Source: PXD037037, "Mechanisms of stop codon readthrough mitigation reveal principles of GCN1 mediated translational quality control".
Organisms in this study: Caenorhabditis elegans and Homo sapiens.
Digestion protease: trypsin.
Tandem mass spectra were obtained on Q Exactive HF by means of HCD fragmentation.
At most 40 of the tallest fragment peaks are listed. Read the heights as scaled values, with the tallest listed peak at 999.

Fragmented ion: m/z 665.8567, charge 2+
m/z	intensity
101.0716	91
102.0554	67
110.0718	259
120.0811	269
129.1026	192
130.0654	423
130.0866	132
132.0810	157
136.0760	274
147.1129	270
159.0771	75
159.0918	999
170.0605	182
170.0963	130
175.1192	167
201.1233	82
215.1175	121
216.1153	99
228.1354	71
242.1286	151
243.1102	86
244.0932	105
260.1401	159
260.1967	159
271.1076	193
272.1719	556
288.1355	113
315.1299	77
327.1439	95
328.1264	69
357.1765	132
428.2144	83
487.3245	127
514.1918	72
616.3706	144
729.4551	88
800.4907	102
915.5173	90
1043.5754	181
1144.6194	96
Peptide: WTGADAIENIIK
Conf.: very strong
Next best: -
Modifications: none
Chemical formula: C60H95N15O19
Calculated monoisotopic mass: 1329.6929 Da
Intensity explained: 49%
Protein match: Probable DNA polymerase delta small subunit (F12F6.7, Q19366)
Protein positions: 355-366
Annotation: 102.0554 [immonium E] | 129.1026 [y1-H2O] | 130.0866 [y1-NH3] | 147.1129 [y1] | 159.0918 [immonium W] | 244.0932 [int GAD] | 260.1401 [a2] | 260.1967 [y2] | 288.1355 [b2] | 315.1299 [int GADA] | 327.1439 [b3-H2O] | 357.1765 [int IEN] | 428.2144 [int AIEN] | 487.3245 [y4] | 616.3706 [y5] | 729.4551 [y6] | 800.4907 [y7] | 915.5173 [y8] | 1043.5754 [y10] | 1144.6194 [y11]